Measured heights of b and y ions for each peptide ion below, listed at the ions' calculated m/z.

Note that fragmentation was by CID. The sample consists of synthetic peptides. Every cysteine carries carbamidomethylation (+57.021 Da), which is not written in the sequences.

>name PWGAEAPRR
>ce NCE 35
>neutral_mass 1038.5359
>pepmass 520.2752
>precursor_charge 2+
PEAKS
175.119 | 46 "y1"; 250.159 | 5 "y4++";
284.139 | 51 "b2"; 314.680 | 2 "y5++";
331.220 | 2 "y2"; 341.161 | 25 "b3";
350.198 | 4 "y6++"; 378.709 | 27 "y7++";
412.198 | 35 "b4"; 428.273 | 23 "y3";
433.219 | 8 "b8++"; 471.749 | 56 "y8++";
499.310 | 100 "y4"; 541.241 | 45 "b5";
612.278 | 16 "b6"; 628.353 | 16 "y5";
699.390 | 11 "y6"; 709.330 | 3 "b7";
756.411 | 61 "y7"; 865.432 | 58 "b8";
942.490 | 8 "y8"
END

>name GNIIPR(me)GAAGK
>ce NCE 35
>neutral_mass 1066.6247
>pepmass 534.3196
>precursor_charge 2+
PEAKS
172.072 | 12 "b2"; 204.134 | 3 "y2";
275.171 | 2 "y3"; 285.156 | 34 "b3";
335.703 | 6 "y7++"; 392.245 | 20 "y8++";
398.240 | 7 "b4"; 403.230 | 2 "y5";
432.756 | 1 "b9++"; 448.787 | 20 "y9++";
461.267 | 1 "b10++"; 495.293 | 2 "b5";
505.809 | 5 "y10++"; 573.347 | 2 "y6";
665.409 | 2 "b6"; 670.399 | 100 "y7";
783.484 | 24 "y8"; 793.468 | 6 "b8";
864.505 | 8 "b9"; 896.568 | 4 "y9";
921.526 | 6 "b10"
END

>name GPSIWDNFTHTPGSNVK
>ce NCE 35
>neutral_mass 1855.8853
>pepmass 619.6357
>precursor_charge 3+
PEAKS
224.132 | 2 "y4++"; 242.114 | 2 "b3";
355.198 | 2 "b4"; 420.222 | 1 "y8++";
470.746 | 1 "y9++"; 541.277 | 2 "b5";
544.280 | 2 "y10++"; 601.330 | 23 "y6";
628.788 | 1 "b11++"; 656.304 | 2 "b6";
658.815 | 17 "y12++"; 702.378 | 2 "y7";
751.855 | 100 "y13++"; 808.397 | 20 "y14++";
839.437 | 1 "y8"; 851.913 | 31 "y15++"
END

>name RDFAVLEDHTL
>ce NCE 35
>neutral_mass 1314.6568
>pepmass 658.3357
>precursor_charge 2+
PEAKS
233.150 | 2 "y2"; 272.135 | 7 "b2";
351.700 | 7 "b6++"; 370.208 | 4 "y3";
485.235 | 9 "y4"; 490.241 | 4 "b4";
542.265 | 57 "b9++"; 580.285 | 7 "y10++";
589.309 | 20 "b5"; 592.788 | 100 "b10++";
614.278 | 15 "y5"; 702.393 | 9 "b6";
727.362 | 15 "y6"; 826.430 | 4 "y7";
831.436 | 28 "b7"; 946.463 | 30 "b8";
1083.522 | 7 "b9"
END

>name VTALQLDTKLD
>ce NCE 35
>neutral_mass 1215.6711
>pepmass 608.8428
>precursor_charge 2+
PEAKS
201.123 | 2 "b2"; 247.129 | 11 "y2";
272.160 | 2 "b3"; 375.224 | 8 "y3";
385.245 | 9 "b4"; 476.271 | 10 "y4";
485.782 | 73 "b9++"; 508.785 | 3 "y9++";
513.303 | 18 "b5"; 542.324 | 77 "b10++";
559.309 | 5 "y10++"; 591.298 | 33 "y5";
626.387 | 27 "b6"; 704.383 | 19 "y6";
741.414 | 10 "b7"; 832.441 | 13 "y7";
842.462 | 21 "b8"; 945.525 | 7 "y8";
970.557 | 100 "b9"; 1016.562 | 10 "y9";
1083.641 | 9 "b10"
END

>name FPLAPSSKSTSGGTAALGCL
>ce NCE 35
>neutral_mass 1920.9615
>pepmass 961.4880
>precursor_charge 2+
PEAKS
292.133 | 4 "y2"; 349.154 | 4 "y3";
358.213 | 6 "b3"; 429.250 | 29 "b4";
462.238 | 11 "y4"; 526.302 | 3 "b5";
533.275 | 10 "y5"; 552.290 | 1 "b11++";
580.801 | 6 "b12++"; 604.312 | 7 "y6";
609.312 | 3 "b13++"; 613.334 | 6 "b6";
655.324 | 1 "y14++"; 659.836 | 2 "b14++";
695.354 | 3 "b15++"; 698.840 | 8 "y15++";
700.366 | 6 "b7"; 705.360 | 7 "y7";
730.873 | 8 "b16++"; 747.367 | 35 "y16++";
762.381 | 5 "y8"; 782.885 | 25 "y17++";
787.415 | 16 "b17++"; 815.925 | 6 "b18++";
819.403 | 9 "y9"; 828.461 | 27 "b8";
839.427 | 14 "y18++"; 887.954 | 37 "y19++";
895.941 | 58 "b19++"; 906.435 | 12 "y10";
915.493 | 11 "b9"; 1007.483 | 5 "y11";
1016.541 | 11 "b10"; 1094.515 | 10 "y12";
1103.573 | 17 "b11"; 1160.595 | 9 "b12";
1217.616 | 7 "b13"; 1222.610 | 7 "y13";
1309.642 | 9 "y14"; 1318.664 | 15 "b14";
1389.701 | 34 "b15"; 1396.674 | 6 "y15";
1460.738 | 41 "b16"; 1493.726 | 100 "y16";
1564.764 | 16 "y17"; 1573.822 | 21 "b17";
1630.844 | 11 "b18"; 1677.848 | 6 "y18"
END

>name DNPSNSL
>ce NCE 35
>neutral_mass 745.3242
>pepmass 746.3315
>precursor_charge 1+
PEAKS
414.162 | 3 "b4"; 517.262 | 100 "y5";
528.205 | 12 "b5"; 615.237 | 37 "b6";
631.305 | 2 "y6"
END

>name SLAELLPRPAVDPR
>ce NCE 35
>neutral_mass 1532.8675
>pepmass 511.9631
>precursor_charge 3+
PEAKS
175.119 | 2 "y1"; 201.123 | 9 "b2";
272.172 | 50 "y2"; 327.682 | 2 "y6++";
401.203 | 6 "b4"; 405.733 | 2 "y7++";
440.766 | 6 "b8++"; 454.259 | 18 "y8++";
486.267 | 4 "y4"; 567.343 | 18 "y10++";
627.371 | 19 "b6"; 631.859 | 40 "b12++";
654.357 | 3 "y6"; 667.383 | 100 "y12++";
680.385 | 1 "b13++"; 724.424 | 1 "b7";
880.525 | 1 "b8"
END

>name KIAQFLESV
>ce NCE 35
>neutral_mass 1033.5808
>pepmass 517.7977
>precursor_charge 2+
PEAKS
205.118 | 48 "y2"; 242.186 | 3 "b2";
294.679 | 1 "b5++"; 313.223 | 13 "b3";
334.161 | 22 "y3"; 351.221 | 2 "b6++";
415.742 | 3 "b7++"; 441.282 | 38 "b4";
447.245 | 19 "y4"; 459.258 | 38 "b8++";
588.350 | 24 "b5"; 594.313 | 38 "y5";
701.434 | 57 "b6"; 722.372 | 16 "y6";
793.409 | 9 "y7"; 830.477 | 100 "b7";
917.509 | 36 "b8"
END